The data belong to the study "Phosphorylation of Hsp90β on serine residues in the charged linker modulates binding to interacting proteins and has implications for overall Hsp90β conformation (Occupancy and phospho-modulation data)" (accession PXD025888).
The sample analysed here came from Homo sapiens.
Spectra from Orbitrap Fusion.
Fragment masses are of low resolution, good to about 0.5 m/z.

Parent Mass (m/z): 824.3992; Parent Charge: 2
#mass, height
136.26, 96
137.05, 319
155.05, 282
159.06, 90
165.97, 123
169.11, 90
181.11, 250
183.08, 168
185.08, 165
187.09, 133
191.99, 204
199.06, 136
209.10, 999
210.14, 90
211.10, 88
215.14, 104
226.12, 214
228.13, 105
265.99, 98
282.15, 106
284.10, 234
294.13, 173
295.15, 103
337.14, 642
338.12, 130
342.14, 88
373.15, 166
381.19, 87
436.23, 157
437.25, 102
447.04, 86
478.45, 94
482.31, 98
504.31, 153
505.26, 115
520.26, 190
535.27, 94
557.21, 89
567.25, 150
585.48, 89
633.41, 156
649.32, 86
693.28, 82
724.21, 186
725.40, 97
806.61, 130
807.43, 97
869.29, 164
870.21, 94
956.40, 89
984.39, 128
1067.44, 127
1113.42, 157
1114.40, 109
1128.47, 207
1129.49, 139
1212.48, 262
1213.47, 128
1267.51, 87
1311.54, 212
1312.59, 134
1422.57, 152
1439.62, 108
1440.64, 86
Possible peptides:
  AHQVVEDGYEFFAK(+8.01)	99%
Precursor mass error: +1.1 ppm
Stretches of unproven order: A1-H2, G8-Y9
Ion assignments: 137.05 y1-H2O, 155.05 y1, 181.11 a2, 209.10 b2, 226.12 y2, 337.14 b3, 373.15 y3, 436.23 b4, 520.26 y4, 535.27 b5, 557.21 y9 2+, 649.32 y5, 869.29 y7, 870.21 y7 M+1, 984.39 y8, 1113.42 y9, 1114.40 y9 M+1, 1128.47 b10, 1129.49 b10 M+1, 1212.48 y10, 1213.47 y10 M+1, 1311.54 y11, 1312.59 y11 M+1, 1422.57 b12, 1439.62 y12, 1440.64 y12 M+1